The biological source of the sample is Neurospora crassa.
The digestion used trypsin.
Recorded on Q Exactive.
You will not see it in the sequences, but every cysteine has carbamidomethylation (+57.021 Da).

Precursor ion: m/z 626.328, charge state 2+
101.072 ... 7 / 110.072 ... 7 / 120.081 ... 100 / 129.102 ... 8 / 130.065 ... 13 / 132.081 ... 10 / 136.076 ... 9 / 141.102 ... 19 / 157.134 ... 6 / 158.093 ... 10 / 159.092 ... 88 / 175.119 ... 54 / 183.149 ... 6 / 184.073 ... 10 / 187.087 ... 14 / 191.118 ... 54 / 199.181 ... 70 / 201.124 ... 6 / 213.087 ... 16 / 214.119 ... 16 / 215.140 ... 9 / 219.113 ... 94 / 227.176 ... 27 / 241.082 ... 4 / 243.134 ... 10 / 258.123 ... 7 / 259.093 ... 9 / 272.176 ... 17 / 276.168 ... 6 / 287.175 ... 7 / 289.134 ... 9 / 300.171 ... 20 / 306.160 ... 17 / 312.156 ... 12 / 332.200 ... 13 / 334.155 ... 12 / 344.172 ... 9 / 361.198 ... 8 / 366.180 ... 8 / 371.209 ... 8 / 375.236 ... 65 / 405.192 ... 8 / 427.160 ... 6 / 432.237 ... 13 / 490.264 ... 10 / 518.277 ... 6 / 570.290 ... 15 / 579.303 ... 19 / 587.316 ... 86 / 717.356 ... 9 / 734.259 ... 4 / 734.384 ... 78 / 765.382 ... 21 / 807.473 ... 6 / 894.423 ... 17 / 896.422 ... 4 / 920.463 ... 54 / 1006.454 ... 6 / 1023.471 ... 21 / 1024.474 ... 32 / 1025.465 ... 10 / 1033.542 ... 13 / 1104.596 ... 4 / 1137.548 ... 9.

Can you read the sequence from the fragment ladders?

The precursor ion at m/z 626.328 carries charge 2+, so its neutral mass is 1250.641 Da.

Stepping through the y ions from the C-terminus, beginning from water plus a proton (19.018):
y1 175.119: +156.101 = R
y2 276.168: +101.049 = T
y3 375.236: +99.068 = V
y4 490.264: +115.028 = D
y5 587.316: +97.052 = P
y6 734.384: +147.068 = F
y7 920.463: +186.079 = W
y8 1033.542: +113.079 = L/I
y9 1104.596: +71.054 = A
How far from the last y ion to MH+? 147.05 = F

Series: b; read from: N-terminus; start: a proton (1.007):
b2 219.113: +218.106 = a gap consistent with A + F
b3 332.200: +113.087 = L/I
b4 518.277: +186.077 = W

The assignment is FALWFPDVTR, and calculation gives its mass as 1250.645 Da. The ladders do not distinguish L from I.

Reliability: 0.99
Peak annotations: 175.12 is y1; 276.17 is y2; 375.24 is y3; 490.26 is y4; 587.32 is y5; 734.38 is y6; 920.46 is y7; 1033.54 is y8; 1104.60 is y9; 219.11 is b2; 332.20 is b3; 518.28 is b4; 158.09 is y1-NH3; 570.29 is y5-NH3; 717.36 is y6-NH3; 191.12 is a2; 201.12 is int. VT; 213.09 is int. PD; 272.18 is int. LW-CO; 300.17 is int. LW; 306.16 is int. WF-CO; 312.16 is int. PDV; 334.16 is int. WF; 371.21 is int. ALW; 120.08 is Imm-F; 159.09 is Imm-W